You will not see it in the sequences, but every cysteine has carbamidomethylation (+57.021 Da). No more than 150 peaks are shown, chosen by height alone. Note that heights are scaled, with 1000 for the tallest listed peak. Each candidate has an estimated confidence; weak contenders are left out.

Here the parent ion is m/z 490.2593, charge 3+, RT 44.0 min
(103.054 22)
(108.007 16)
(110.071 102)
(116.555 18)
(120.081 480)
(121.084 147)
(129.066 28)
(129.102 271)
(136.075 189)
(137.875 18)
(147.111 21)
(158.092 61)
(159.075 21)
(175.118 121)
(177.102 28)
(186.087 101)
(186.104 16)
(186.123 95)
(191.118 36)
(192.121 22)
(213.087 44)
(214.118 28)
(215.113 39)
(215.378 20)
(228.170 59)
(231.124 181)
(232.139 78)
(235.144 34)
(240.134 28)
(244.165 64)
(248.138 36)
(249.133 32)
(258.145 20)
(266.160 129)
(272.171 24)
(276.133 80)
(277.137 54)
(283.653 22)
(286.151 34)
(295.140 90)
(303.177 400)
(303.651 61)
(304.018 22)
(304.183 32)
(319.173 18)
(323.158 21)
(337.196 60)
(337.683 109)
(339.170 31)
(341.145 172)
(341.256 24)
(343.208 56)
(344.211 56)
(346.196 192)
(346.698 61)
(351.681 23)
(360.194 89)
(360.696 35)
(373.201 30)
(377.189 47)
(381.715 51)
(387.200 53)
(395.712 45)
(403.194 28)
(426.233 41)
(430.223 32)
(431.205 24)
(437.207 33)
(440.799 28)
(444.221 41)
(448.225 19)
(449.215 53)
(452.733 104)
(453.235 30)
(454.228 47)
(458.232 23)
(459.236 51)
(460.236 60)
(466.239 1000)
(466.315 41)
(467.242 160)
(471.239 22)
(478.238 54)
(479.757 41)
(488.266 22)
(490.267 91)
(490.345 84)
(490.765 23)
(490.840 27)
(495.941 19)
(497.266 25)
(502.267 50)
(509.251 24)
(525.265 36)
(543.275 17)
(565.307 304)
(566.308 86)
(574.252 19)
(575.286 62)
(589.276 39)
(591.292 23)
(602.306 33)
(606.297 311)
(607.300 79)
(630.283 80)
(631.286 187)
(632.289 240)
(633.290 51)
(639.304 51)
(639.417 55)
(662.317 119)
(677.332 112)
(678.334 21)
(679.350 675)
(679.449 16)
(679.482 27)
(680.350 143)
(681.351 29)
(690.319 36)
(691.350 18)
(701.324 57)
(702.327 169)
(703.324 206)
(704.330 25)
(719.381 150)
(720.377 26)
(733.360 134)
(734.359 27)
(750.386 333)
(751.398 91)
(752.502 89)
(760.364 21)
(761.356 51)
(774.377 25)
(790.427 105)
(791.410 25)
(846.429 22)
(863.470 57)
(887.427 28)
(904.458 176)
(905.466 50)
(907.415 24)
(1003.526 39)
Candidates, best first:
- KHPDQIANVYAGR, probability 99%
Formula: C64H101N21O19 | Matched intensity: 56% | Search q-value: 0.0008 | Protein match: Pyrophosphate--fructose 6-phosphate 1-phosphotransferase (pfp, A0A9E4U2I7) | Position in protein: 31-43 | Neutral mass: 1467.756 Da
Fragment ions: immonium H 110.071, internal-AG 129.066, immonium Y 136.075, y(1)-NH3 158.092, y(1) 175.118, internal-AN 186.087, internal-NV-CO 186.123, internal-PD 213.087, internal-NV 214.118, y(2)-NH3 215.113, y(2) 232.139, b(2)-NH3 249.133, b(2) 266.160, y(3)-NH3 286.151, b(5)-NH3++ 295.140, y(3) 303.177, b(5)++ 303.651, y(3) iso1 304.183, internal-PDQ 341.145, b(6)-NH3++ 351.681, b(6)++ 360.194, b(6)++ iso1 360.696, b(7)-NH3++ 387.200, b(7)++ 395.712, b(8)-NH3++ 444.221, y(4)-NH3 449.215, b(8)++ 452.733, b(8)++ iso1 453.235, internal-PDQI 454.228, y(4) 466.239, y(4) iso1 467.242, b(4) 478.238, b(9)++ 502.267, internal-PDQIA 525.265, y(5) 565.307, y(5) iso1 566.308, b(10)-NH3++ 575.286, b(5)-NH3 589.276, y(11)++ 602.306, b(5) 606.297, b(5) iso1 607.300, internal-PDQIAN 639.304, y(6)-NH3 662.317, y(6) 679.350, y(6) iso1 680.350, y(6) iso2 681.351, b(6) 719.381, y(7)-NH3 733.360, y(7)-NH3 iso1 734.359, y(7) 750.386, y(8) 863.470, b(8)-NH3 887.427, b(8) 904.458, b(8) iso1 905.466, b(9) 1003.526

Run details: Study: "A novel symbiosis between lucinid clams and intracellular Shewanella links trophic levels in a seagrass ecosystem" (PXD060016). Recorded for this sample: organism: Loripes orbiculatus with symbionts (Candidatus Thiodiazotropha taylori, Shewanella sp.); material: gill tissue; setting: intertidal seagrass sediment. Proteins were digested with trypsin. Peptides were fragmented with HCD and the spectra were recorded on Q Exactive HF.